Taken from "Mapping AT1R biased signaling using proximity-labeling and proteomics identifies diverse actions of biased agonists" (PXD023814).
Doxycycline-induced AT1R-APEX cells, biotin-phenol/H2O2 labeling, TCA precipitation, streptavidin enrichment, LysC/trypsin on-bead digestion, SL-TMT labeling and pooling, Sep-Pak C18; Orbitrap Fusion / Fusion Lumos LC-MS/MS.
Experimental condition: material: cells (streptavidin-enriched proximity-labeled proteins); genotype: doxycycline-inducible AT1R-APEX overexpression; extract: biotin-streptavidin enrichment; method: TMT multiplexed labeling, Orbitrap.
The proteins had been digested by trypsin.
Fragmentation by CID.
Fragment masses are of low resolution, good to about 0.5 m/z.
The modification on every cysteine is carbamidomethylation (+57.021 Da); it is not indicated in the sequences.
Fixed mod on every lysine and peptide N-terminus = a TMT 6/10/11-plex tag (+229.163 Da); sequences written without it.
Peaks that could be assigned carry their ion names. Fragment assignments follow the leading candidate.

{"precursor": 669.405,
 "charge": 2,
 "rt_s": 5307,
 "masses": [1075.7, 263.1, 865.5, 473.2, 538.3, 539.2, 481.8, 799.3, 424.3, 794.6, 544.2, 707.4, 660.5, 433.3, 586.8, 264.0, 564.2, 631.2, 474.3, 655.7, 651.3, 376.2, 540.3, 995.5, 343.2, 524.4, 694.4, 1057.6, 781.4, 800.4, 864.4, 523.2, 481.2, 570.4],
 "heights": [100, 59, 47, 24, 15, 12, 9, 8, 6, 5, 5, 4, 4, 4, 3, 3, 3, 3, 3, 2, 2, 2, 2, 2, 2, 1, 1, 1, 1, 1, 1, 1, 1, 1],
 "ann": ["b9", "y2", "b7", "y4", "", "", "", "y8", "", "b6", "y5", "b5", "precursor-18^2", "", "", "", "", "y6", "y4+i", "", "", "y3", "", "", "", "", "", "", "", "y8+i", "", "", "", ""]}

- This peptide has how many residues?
  A total of 11 residues.

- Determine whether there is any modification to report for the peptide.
  Modifications to report: none.

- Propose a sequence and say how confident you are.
  LPVPASAPIPF (prob. 99%)

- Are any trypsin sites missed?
  Count: 0.

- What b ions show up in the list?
  b5, b6, b7 and b9.

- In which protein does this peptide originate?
  Choline transporter-like protein 1 (SLC44A1, Q8WWI5), residues 162 to 172.

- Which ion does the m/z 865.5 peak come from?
  At m/z 865.5 the ion is b7, which denotes the first 7 residues (LPVPASA), charge 1+.